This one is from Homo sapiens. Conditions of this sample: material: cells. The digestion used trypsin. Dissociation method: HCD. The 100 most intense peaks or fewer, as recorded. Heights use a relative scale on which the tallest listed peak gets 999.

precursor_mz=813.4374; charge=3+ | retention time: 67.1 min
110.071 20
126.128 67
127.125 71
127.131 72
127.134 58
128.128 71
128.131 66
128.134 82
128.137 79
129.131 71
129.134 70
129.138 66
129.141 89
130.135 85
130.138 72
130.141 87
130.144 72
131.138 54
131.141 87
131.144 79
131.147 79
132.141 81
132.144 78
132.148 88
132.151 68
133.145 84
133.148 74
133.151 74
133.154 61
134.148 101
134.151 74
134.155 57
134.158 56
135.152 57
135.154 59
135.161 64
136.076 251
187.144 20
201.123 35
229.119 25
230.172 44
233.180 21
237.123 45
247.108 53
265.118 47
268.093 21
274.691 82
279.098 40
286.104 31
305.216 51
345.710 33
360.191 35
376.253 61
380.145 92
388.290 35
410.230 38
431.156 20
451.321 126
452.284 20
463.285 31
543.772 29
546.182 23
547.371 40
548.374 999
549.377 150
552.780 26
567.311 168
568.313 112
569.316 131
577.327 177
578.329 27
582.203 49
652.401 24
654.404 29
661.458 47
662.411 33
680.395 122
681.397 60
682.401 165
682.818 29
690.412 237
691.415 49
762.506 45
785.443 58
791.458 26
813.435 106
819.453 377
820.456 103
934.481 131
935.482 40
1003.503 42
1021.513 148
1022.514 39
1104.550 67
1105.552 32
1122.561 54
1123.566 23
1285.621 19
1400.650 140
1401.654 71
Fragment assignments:
mz,ion
451.321,y1 +K[TMTpro]
548.374,y2 +P
274.691,y2^2
661.458,y3 +I
762.506,y4 +T
376.253,b1 +[TMTpro]-A
463.285,b2 +S
577.327,b3 +N
690.412,b4 +L
819.453,b5 +E
934.481,b6 +N[Deamidated]
1021.513,b7 +S
1122.561,b8 +T
1285.621,b9 +Y
1400.650,b10 +D
1003.503,b7-18
1104.550,b8-18
791.458,a5
813.435,precursor^3
201.123,internal-DL-28
229.119,internal-DL
237.123,internal-TY-28
247.108,internal-TY-18
265.118,internal-TY
279.098,internal-YD
380.145,internal-TYD
136.076,imm. Y
305.216,tag ion
126.128,tag reporter
127.125,tag reporter
127.131,tag reporter
127.134,tag reporter
128.128,tag reporter
128.131,tag reporter
128.134,tag reporter
128.137,tag reporter
129.131,tag reporter
129.134,tag reporter
129.138,tag reporter
129.141,tag reporter
130.135,tag reporter
130.138,tag reporter
130.141,tag reporter
130.144,tag reporter
131.138,tag reporter
131.141,tag reporter
131.144,tag reporter
131.147,tag reporter
132.141,tag reporter
132.144,tag reporter
132.148,tag reporter
132.151,tag reporter
133.145,tag reporter
133.148,tag reporter
133.151,tag reporter
133.154,tag reporter
134.148,tag reporter
134.151,tag reporter
134.155,tag reporter
134.158,tag reporter
135.152,tag reporter
135.154,tag reporter
135.161,tag reporter
549.377,y2 13C
578.329,b3 13C
691.415,b4 13C
820.456,b5 13C
935.482,b6 13C
1022.514,b7 13C
1105.552,b8-18 13C
1123.566,b8 13C
1401.654,b10 13C
Top candidate: [TMTpro]-ASNLEN[Deamidated]STYDLYTIPK[TMTpro], 99%
Modifications: a TMTpro tag on the N-terminus, deamidation on N6 and a TMTpro tag on K16; Share of listed intensity explained: 82%; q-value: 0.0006; Source protein: Coatomer subunit alpha (COPA, P53621); Residues: 383-398; Taxon: Homo sapiens; Order not shown by the fragments: L11-Y12